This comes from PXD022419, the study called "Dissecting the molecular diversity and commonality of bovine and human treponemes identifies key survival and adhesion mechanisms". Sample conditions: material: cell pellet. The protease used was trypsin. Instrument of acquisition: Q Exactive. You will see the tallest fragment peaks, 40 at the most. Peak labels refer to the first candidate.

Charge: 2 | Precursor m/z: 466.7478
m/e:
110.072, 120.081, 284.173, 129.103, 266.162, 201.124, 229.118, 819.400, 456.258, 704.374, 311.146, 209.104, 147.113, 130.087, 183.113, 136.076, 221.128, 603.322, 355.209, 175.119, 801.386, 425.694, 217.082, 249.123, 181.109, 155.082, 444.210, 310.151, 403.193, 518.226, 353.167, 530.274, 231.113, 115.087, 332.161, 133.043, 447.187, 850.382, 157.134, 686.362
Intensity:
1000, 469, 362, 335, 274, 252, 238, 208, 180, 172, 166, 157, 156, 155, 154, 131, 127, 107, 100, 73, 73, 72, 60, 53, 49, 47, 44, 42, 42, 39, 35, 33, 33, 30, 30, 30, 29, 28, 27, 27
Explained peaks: 147.113 is y1 | 284.173 is y2 | 355.209 is y3 | 456.258 is y4 | 603.322 is y5 | 704.374 is y6 | 819.400 is y7 | 229.118 is b2 | 129.103 is y1-H2O | 130.087 is y1-NH3 | 266.162 is y2-H2O | 686.362 is y6-H2O | 801.386 is y7-H2O | 201.124 is a2 | 181.109 is int(AH-CO) | 209.104 is int(AH) | 217.082 is int(DT) | 221.128 is int(TF-CO) | 231.113 is int(TF-H2O) | 249.123 is int(TF) | 310.151 is int(TAH) | 110.072 is imm(H) | 120.081 is imm(F)
Possible peptides: {"IDTFTAHK": "secure"}
PTMs: none | Monoisotopic mass: 931.4763 Da | Intensity explained: 82% | Bonds covered: 7 of 7 | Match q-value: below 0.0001 | From protein: OmpA-like domain-containing protein (HMPREF9195_00102, A0AA87TFZ3) | Position in protein: 76-83 | Observed mass: 931.481 Da | Residues the ladder does not order: none